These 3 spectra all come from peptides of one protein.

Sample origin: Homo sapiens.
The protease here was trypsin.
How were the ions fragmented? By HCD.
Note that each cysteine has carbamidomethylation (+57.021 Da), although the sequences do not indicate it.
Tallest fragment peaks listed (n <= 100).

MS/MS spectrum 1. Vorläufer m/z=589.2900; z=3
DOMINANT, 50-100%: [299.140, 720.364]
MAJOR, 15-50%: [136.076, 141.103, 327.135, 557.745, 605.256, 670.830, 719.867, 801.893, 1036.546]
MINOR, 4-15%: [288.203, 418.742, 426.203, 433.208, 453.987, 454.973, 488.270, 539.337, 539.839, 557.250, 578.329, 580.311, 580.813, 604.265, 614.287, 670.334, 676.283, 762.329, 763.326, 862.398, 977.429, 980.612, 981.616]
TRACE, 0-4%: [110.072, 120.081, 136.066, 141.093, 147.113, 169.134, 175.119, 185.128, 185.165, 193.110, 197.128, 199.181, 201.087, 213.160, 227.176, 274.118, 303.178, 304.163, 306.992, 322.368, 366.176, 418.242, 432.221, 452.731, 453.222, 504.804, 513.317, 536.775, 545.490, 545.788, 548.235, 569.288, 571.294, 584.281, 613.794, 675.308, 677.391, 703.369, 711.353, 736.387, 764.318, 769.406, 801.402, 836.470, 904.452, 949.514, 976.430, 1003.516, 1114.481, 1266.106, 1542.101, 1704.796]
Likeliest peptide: YYVLLHDVSAGDEQ(+0.98)R
Confidence in the match: strong, 90%
What each peak is: 110.072 = imm(H); 136.076 = imm(Y); 175.119 = y1; 185.165 = int. VL-CO; 199.181 = int. LL-CO; 213.160 = int. VL; 227.176 = int. LL; 299.140 = a2; 304.163 = y2; 327.135 = b2; 366.176 = int. LHD; 426.203 = b3; 433.208 = y3; 452.731 = b7++; 536.775 = b9-H2O++; 545.788 = b9++; 548.235 = y4; 557.745 = y10++; 605.256 = y5; 614.287 = y11++; 670.830 = y12++; 676.283 = y6; 711.353 = y13-H2O++; 720.364 = y13++; 763.326 = y7; 801.893 = y14++; 862.398 = y8; 904.452 = b7; 977.429 = y9; 1003.516 = b8; 1114.481 = y10

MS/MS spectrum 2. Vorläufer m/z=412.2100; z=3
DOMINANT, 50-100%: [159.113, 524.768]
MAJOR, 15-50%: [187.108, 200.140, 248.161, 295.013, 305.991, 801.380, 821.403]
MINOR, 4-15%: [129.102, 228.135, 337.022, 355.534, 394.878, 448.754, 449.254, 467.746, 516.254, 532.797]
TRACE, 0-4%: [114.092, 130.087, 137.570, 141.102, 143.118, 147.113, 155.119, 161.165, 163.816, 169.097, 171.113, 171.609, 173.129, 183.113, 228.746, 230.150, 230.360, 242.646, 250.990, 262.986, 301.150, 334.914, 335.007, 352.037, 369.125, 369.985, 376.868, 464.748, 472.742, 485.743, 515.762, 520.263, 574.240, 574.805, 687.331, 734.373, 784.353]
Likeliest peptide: SVNLSENKDTK
Confidence in the match: strong, 90%
What each peak is: 129.102 = y1-H2O; 130.087 = y1-NH3; 147.113 = y1; 159.113 = a2; 169.097 = b2-H2O; 187.108 = b2; 200.140 = int. NL-CO; 228.135 = int. NL; 230.150 = y2-H2O; 248.161 = y2; 301.150 = b3; 467.746 = y8++; 515.762 = y9-H2O++; 516.254 = y9-NH3++; 524.768 = y9++; 734.373 = y6; 821.403 = y7

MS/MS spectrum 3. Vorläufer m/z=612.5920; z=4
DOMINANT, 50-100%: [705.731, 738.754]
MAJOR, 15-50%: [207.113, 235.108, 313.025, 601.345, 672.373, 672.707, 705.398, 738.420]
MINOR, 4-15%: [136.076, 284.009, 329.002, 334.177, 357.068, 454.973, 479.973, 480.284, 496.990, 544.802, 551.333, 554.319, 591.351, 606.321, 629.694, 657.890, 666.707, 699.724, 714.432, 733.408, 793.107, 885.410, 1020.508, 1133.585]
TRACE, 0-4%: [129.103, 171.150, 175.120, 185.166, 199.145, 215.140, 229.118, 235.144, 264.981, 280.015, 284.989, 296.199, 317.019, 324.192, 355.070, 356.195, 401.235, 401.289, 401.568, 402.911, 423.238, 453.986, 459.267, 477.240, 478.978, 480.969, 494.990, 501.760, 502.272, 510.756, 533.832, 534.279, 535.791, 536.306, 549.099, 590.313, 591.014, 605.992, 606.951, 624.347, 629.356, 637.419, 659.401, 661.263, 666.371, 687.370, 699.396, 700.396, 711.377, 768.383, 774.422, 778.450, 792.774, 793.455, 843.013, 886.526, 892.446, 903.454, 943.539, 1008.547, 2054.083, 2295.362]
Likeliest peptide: AYVVEDSKQLILEGQHHVILR
Confidence in the match: very strong, 99%
What each peak is: 136.076 = imm(Y); 171.150 = int. VV-CO; 175.120 = y1; 199.145 = int. VV; 207.113 = a2; 229.118 = int. VE; 235.108 = b2; 334.177 = b3; 401.235 = y10+++; 401.289 = y3; 401.568 = y10+++ isotope; 480.284 = y8++; 510.756 = b9++; 535.791 = y9-H2O++; 544.802 = y9++; 591.014 = y15+++; 601.345 = y10++; 629.356 = y16+++; 637.419 = y5; 657.890 = y11++; 672.373 = y17+++; 705.398 = y18+++; 705.731 = y18+++ isotope; 714.432 = y12++; 738.420 = y19+++; 738.754 = y19+++ isotope; 778.450 = y13++; 792.774 = y20+++; 892.446 = b8; 943.539 = y16++; 1020.508 = b9; 1133.585 = b10

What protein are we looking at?
Trafficking protein particle complex subunit 8 (TRAPPC8, Q9Y2L5).

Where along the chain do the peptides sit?
YYVLLHDVSAGDEQR (192-206), SVNLSENKDTK (1137-1147), AYVVEDSKQLILEGQHHVILR (1246-1266).

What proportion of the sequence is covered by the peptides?
3% of the sequence (47 out of 1435 residues).